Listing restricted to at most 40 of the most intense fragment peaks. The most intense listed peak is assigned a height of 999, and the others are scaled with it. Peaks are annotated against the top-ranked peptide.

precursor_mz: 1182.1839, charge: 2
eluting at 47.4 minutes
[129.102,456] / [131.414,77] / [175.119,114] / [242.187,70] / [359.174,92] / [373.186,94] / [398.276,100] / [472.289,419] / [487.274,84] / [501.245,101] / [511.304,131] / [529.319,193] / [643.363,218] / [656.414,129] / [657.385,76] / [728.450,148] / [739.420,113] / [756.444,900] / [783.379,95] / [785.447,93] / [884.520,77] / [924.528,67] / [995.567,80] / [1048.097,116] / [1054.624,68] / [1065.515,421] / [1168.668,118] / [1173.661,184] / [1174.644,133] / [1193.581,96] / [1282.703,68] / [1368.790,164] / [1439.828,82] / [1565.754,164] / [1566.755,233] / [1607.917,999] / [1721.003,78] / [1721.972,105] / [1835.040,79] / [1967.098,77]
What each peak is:
* 175.119 = y1 +R
* 472.289 = y4 +PSL
* 656.414 = y6 +AL
* 785.447 = y7 +E
* 884.520 = y8 +V
* 1054.624 = y10 +GL
* 1168.668 = y11 +N
* 1368.790 = y13 +SL
* 1439.828 = y14 +A
* 1607.917 = y16 +PA
* 1721.003 = y17 +L
* 1835.040 = y18 +N
* 398.276 = b4
* 529.319 = b5 +M
* 643.363 = b6 +N
* 756.444 = b7 +L
* 924.528 = b9 +PA
* 995.567 = b10 +A
* 511.304 = b5-H2O
* 739.420 = b7-NH3
* 129.102 = a2
* 242.187 = a3
* 728.450 = a7
* 1173.661 = prec-NH3^2
* 359.174 = int MNL
* 487.274 = int LKMN
First choice: VGLKMNLPAASLNGLVEALPSLR
Conf.: near certain, 99%
Monoisotopic mass: 2362.3406 Da; Bond coverage: 13 of 22; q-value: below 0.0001; Protein: ATP phosphoribosyltransferase (hisG, B2UR48); Location: 220-242; Protein's organism: Akkermansia muciniphila; Neutral mass: 2362.353 Da

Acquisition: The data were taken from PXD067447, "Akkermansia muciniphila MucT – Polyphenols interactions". The sample was taken from Akkermansia muciniphila ATCC BAA-835. Sample conditions: strain: MucT (ATCC BAA-835); material: cells; medium: basal medium; treatment: vehicle control; time: 12 h. Peptides were generated by digestion with trypsin. Acquisition: HCD on Orbitrap Exploris 480.